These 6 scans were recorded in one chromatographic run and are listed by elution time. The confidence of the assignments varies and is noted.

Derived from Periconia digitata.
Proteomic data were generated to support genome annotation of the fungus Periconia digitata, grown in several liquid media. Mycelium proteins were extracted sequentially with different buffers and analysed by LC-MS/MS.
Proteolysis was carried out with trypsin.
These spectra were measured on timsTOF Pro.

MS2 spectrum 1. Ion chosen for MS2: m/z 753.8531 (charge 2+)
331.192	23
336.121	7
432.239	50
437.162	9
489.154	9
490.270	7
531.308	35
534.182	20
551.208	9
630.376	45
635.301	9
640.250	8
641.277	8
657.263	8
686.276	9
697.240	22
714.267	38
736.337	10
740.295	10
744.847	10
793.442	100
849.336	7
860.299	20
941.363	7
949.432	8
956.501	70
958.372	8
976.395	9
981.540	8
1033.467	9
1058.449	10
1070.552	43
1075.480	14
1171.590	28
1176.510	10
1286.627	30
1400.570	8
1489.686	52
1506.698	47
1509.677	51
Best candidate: GYDTNYYVVTPSK, 0.99
Explained intensity: 76%
Bond coverage: 9 of 12
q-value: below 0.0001
Order not shown by the fragments: G1-Y2, P11-K13
Explained peaks:
  331.192 y(3)
  336.121 b(3)
  432.239 y(4)
  437.162 b(4)
  531.308 y(5)
  534.182 b(5)-NH3
  551.208 b(5)
  630.376 y(6)
  635.301 y(11)-NH3 2+
  686.276 a(6)
  697.240 b(6)-NH3
  714.267 b(6)
  744.847 parent-H2O 2+
  793.442 y(7)
  860.299 b(7)-NH3
  956.501 y(8)
  958.372 b(8)-H2O
  976.395 b(8)
  1058.449 b(9)-NH3
  1070.552 y(9)
  1075.480 b(9)
  1171.590 y(10)
  1176.510 b(10)
  1286.627 y(11)
  1506.698 parent

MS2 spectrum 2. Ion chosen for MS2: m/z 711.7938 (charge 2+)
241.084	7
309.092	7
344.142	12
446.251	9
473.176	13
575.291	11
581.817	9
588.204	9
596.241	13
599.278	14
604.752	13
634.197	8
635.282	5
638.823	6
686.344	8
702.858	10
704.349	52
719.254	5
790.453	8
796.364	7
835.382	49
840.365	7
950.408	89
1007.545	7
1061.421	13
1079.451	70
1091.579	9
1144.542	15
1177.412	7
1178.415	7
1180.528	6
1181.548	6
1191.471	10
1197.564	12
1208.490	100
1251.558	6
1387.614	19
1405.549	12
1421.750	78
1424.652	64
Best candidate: DVEEDMEEEAVK, 0.99
Explained intensity: 57%
Bond coverage: 8 of 11
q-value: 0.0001
Order not shown by the fragments: D1-V2, E9-A10, V11-K12
Explained peaks:
  344.142 b(3)
  446.251 y(4)
  575.291 y(5)
  588.204 b(5)
  596.241 y(10)-NH3 2+
  604.752 y(10) 2+
  686.344 y(6)-H2O
  704.349 y(6)
  719.254 b(6)
  835.382 y(7)
  950.408 y(8)
  1079.451 y(9)
  1177.412 b(10)
  1178.415 b(10) isotope
  1191.471 y(10)-NH3
  1208.490 y(10)

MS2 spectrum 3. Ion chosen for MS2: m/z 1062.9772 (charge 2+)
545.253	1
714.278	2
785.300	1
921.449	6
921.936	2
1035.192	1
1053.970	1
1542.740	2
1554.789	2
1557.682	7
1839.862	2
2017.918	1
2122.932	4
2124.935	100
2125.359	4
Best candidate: (pyro)-QVEQDMAVEDDGSHVANIGK, 0.60
Explained peaks:
  714.278 b(6)
  785.300 b(7)
  1053.970 parent-H2O 2+
  1542.740 y(15)

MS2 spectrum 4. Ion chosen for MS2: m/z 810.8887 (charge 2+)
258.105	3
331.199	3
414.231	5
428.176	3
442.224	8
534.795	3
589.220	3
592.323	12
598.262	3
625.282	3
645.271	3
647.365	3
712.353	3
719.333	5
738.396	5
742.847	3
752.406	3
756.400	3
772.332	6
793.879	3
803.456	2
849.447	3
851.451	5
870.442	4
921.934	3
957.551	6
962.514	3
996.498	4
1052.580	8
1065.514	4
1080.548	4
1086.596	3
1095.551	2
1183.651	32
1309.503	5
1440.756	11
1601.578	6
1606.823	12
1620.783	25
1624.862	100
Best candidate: ALEGGQSEPFDFPVK, 0.60
Explained peaks:
  625.282 b(7)-H2O
  752.406 y(6)
  772.332 b(8)
  849.447 y(7)
  1065.514 y(9)
  1620.783 parent

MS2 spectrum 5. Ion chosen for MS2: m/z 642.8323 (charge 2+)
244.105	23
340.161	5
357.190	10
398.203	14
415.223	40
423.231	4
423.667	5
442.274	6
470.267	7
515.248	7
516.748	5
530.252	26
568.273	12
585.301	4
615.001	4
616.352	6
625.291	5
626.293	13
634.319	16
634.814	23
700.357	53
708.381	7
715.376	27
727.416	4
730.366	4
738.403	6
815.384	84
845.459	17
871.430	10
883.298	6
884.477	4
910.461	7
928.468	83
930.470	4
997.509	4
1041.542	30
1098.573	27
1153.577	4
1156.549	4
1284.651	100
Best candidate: WGILDGLDPNGK, 0.99
Explained intensity: 73%
Bond coverage: 7 of 11
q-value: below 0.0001
Order not shown by the fragments: G6-L7, P9-K12
Explained peaks:
  244.105 b(2)
  357.190 b(3)
  398.203 y(4)-NH3
  415.223 y(4)
  470.267 b(4)
  530.252 y(5)
  585.301 b(5)
  634.319 parent-NH3 2+
  700.357 y(7)
  815.384 y(8)
  910.461 y(9)-H2O
  928.468 y(9)
  1041.542 y(10)
  1098.573 y(11)
  1284.651 parent

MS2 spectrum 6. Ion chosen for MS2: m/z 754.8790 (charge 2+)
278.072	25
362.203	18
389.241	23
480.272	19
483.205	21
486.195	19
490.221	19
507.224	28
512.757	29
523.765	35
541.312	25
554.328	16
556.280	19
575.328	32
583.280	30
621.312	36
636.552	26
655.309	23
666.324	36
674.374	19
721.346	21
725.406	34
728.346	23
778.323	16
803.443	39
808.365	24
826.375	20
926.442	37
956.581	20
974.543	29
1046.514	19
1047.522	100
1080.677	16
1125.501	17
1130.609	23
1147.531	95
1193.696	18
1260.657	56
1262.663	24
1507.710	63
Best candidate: TFLTQDDLWTLR, 0.90
Explained intensity: 17%
Bond coverage: 5 of 11
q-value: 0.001
Order not shown by the fragments: T1-F2, Q5-D6, D7-L8, W9-R12
Explained peaks:
  362.203 b(3)
  523.765 y(8) 2+
  575.328 y(4)
  803.443 y(6)
  1046.514 y(8)
  1260.657 y(10)